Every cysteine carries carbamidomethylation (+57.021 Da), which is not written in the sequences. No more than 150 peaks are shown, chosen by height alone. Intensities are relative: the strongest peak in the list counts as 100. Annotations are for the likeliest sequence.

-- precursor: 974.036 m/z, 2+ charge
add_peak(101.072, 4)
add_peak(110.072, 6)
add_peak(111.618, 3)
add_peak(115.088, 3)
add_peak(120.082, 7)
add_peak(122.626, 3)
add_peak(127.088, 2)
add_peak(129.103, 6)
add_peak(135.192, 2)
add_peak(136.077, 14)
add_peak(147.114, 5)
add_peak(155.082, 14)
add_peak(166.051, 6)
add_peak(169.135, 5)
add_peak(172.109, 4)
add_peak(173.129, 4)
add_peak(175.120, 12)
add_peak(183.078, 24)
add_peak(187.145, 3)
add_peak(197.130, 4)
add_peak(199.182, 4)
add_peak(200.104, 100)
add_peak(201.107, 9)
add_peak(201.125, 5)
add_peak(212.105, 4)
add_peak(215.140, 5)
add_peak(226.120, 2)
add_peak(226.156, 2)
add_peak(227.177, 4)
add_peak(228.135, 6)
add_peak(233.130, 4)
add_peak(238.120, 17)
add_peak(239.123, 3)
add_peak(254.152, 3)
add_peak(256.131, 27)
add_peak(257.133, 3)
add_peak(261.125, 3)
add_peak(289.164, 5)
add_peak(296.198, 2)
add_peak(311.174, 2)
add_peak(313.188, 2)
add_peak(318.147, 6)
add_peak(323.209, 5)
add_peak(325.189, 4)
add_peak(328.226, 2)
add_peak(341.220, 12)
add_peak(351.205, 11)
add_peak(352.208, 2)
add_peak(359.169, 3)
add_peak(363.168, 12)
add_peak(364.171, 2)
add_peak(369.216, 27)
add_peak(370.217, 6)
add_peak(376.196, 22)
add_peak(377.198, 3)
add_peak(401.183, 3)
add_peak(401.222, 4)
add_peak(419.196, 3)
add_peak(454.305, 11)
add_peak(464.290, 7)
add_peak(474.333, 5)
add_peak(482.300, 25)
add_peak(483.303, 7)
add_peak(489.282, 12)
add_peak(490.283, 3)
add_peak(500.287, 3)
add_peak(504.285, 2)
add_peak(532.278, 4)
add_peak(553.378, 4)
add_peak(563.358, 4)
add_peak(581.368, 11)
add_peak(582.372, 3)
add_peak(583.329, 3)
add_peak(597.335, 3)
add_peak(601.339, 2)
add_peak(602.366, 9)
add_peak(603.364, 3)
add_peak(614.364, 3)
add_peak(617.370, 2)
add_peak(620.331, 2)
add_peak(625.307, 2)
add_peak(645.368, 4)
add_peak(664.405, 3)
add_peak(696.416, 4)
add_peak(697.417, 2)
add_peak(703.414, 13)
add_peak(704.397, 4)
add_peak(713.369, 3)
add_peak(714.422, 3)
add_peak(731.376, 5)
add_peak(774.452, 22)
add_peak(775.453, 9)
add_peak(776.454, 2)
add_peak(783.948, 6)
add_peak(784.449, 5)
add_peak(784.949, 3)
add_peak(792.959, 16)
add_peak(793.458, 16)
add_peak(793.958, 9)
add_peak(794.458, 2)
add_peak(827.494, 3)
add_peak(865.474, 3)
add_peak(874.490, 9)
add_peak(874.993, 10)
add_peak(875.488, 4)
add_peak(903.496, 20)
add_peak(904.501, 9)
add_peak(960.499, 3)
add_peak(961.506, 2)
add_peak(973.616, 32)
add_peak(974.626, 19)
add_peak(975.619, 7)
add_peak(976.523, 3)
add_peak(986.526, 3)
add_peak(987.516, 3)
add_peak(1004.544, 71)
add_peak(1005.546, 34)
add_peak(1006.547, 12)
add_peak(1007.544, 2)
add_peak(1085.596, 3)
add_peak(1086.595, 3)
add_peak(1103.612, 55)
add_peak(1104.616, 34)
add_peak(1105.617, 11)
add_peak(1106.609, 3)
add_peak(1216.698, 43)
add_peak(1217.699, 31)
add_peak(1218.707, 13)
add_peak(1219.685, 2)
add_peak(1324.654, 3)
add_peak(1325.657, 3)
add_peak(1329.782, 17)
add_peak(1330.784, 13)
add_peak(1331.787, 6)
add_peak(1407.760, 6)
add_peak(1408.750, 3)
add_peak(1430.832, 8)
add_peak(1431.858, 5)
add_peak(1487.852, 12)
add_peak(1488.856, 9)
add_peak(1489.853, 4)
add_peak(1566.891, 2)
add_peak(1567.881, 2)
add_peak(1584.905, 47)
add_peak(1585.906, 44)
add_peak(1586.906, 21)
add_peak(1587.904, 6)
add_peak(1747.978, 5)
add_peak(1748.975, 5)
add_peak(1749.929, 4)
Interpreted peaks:
mz,ion
175.120,y(1) +R
289.164,y(2) +N
376.196,y(3) +S
489.282,y(4) +I
602.366,y(5) +L
703.414,y(6) +T
774.452,y(7) +A
903.496,y(8) +E
1004.544,y(9) +T
1103.612,y(10) +V
1216.698,y(11) +L
1329.782,y(12) +L
1430.832,y(13) +T
1487.852,y(14) +G
1584.905,y(15) +P
792.959,y(15)++
1747.978,y(16) +Y
874.490,y(16)++
200.104,b(2) +AQ
363.168,b(3) +Y
731.376,b(7)
359.169,y(3)-NH3
986.526,y(9)-H2O
987.516,y(9)-NH3
1085.596,y(10)-H2O
1566.891,y(15)-H2O
783.948,y(15)-H2O++
183.078,b(2)-NH3
713.369,b(7)-H2O
172.109,a(2)
127.088,int(PG-CO)
155.082,int(PG)
173.129,int(VT-CO)
187.145,int(TL-CO)
197.130,int(TL-H2O)
199.182,int(LL-CO)
201.125,int(VT)
215.140,int(TL)
227.177,int(LL)
233.130,int(YP-CO)
238.120,int(PGT-H2O)
256.131,int(PGT)
261.125,int(YP)
318.147,int(YPG)
328.226,int(TLL)
369.216,int(PGTL)
419.196,int(YPGT)
482.300,int(PGTLL)
581.368,int(PGTLLV)
101.072,immonium Q
136.077,immonium Y
201.107,b(2) iso1
239.123,int(PGT-H2O) iso1
257.133,int(PGT) iso1
364.171,b(3) iso1
370.217,int(PGTL) iso1
377.198,y(3) iso1
483.303,int(PGTLL) iso1
490.283,y(4) iso1
582.372,int(PGTLLV) iso1
775.453,y(7) iso1
776.454,y(7) iso2
784.449,y(15)-H2O++ iso1
784.949,y(15)-H2O++ iso2
793.458,y(15)++ iso1
793.958,y(15)++ iso2
794.458,y(15)++ iso3
874.993,y(16)++ iso1
875.488,y(16)++ iso2
904.501,y(8) iso1
1005.546,y(9) iso1
1006.547,y(9) iso2
1007.544,y(9) iso3
1086.595,y(10)-H2O iso1
1104.616,y(10) iso1
1105.617,y(10) iso2
1217.699,y(11) iso1
1218.707,y(11) iso2
1330.784,y(12) iso1
1331.787,y(12) iso2
1488.856,y(14) iso1
1489.853,y(14) iso2
1567.881,y(15)-H2O iso1
1585.906,y(15) iso1
1586.906,y(15) iso2
1587.904,y(15) iso3
1748.975,y(16) iso1
Possible sequences:
1) AQYPGTLLVTEATLISNR | confident, 99%
Elemental formula: C86H143N23O28; Calculated mass: 1946.0473 Da; Backbone bonds with an ion: 16 of 17; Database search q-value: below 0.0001; From protein: Probable NADPH dehydrogenase (CAALFM_C601420CA, Q5A4J9); Taxon: Candida albicans

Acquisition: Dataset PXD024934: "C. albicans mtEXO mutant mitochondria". This sample is of Candida albicans origin. Sample conditions: material: isolated mitochondria; extract: FASP trypsin digest. Cleavage enzyme: trypsin. The mass spectrometer used was LTQ Orbitrap Elite, with HCD as the fragmentation method.